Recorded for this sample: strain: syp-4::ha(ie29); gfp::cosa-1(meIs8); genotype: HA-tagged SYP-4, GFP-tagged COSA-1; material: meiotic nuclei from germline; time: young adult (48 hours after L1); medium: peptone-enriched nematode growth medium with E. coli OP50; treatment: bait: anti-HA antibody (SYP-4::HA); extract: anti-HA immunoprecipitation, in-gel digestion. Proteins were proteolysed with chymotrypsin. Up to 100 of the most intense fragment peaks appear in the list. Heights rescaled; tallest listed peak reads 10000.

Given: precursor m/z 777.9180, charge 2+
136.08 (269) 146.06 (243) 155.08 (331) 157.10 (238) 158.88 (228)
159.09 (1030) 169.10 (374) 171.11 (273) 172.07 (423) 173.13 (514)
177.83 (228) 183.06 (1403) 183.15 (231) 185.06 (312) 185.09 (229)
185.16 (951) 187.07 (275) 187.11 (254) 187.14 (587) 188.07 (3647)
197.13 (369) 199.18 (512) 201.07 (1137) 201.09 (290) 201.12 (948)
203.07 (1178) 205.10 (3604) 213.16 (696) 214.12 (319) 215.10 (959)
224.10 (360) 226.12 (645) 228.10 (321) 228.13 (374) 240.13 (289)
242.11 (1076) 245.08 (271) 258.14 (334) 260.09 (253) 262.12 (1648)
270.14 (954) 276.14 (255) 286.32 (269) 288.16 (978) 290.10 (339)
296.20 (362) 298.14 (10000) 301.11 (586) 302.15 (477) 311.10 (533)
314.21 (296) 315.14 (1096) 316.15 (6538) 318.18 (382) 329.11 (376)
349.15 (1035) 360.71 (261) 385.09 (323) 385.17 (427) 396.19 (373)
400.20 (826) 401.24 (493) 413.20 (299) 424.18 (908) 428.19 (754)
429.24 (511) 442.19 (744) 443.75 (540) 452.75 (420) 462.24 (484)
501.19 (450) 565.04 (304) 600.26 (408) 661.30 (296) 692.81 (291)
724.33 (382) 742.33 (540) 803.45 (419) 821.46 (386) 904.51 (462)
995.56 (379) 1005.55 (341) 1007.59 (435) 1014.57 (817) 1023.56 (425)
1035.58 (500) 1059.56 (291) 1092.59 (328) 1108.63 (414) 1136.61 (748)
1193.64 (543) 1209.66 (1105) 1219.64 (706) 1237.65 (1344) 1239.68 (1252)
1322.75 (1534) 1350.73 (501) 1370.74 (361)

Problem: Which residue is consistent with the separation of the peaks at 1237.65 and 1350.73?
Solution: Spacing 113.08 -> leucine or isoleucine (L/I), residue mass 113.08.

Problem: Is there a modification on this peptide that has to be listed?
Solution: Modifications to report: none.

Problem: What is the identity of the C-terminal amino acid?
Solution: Tryptophan (W)

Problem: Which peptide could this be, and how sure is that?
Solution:
1. VDTPQGPRALTTIW - confident

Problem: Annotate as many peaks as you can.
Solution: b3-18 (298.14) | b3 (316.15) | y1 (205.10) | a13 (1322.75) | b12 (1237.65) | y11 (1239.68) | a12 (1209.66) | imm. W (159.09) | a3 (288.16) | b2 (215.10) | y9 (1014.57) | b11 (1136.61) | DTPQ internal (442.19) | b12-18 (1219.64) | PQ internal (226.12) | b13 (1350.73) | y2 (318.18) | GP internal (155.08) | a2 (187.11)

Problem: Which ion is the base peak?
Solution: The identity of the m/z 298.14 peak is b3-18: the first 3 residues (VDT), charge 1+ after loss of water.

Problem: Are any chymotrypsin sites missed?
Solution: Count: 1. Location: after L10.

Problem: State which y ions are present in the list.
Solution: y1, y2, y9 and y11.

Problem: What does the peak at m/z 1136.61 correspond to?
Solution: The peak at m/z 1136.61 is the ion b11, which here means the first 11 residues (VDTPQGPRALT), charge 1+.